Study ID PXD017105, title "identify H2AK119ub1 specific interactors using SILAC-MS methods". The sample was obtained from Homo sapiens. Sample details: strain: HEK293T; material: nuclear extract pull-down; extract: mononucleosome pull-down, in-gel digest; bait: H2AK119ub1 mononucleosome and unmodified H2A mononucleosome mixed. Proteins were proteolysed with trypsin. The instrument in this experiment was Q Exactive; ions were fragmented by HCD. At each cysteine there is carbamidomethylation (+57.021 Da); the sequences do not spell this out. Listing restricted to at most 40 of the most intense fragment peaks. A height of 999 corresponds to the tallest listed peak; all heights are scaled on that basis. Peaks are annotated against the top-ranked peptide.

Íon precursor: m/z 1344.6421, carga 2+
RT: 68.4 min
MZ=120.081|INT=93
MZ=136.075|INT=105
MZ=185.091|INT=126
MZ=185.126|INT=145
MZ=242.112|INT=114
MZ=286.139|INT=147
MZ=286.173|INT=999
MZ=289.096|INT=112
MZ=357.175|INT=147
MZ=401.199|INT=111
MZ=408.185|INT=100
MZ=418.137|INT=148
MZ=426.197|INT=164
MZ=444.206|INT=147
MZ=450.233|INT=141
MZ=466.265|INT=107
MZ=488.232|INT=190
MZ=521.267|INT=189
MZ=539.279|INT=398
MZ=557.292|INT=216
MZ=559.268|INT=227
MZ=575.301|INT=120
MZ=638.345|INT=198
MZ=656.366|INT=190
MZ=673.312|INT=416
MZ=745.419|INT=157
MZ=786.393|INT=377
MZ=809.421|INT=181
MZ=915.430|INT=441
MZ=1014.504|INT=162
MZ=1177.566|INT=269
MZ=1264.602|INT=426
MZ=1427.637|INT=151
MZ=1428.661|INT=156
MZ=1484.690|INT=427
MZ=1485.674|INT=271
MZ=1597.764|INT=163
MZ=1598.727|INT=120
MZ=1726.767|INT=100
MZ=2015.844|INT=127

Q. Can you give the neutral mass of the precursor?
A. 2687.270 Da, from (m/z − 1.00728) × 2.

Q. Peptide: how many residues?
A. 24 residues in total.

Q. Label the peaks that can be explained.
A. y1 +R(+10.01) 185.126, y2 +T 286.173, y3 +D 401.199, y4 +S 488.232, y5 +A 559.268, y6 +N 673.312, y7 +L 786.393, y8 +E 915.430, y9 +V 1014.504, y10 +Y 1177.566, y11 +S 1264.602, y13 +GY 1484.690, y14 +L 1597.764, b6 575.301, b2-H2O 185.091, b3-H2O 286.139, b4-H2O 357.175, b5-H2O 444.206, b6-H2O 557.292, int(CQ) 289.096, int(CQE) 418.137, Y immonium 136.075

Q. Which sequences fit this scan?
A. TTTASLVCQELGYSYVELNASDTR(+10.01)
Reliability: 0.99
Could also be: none in contention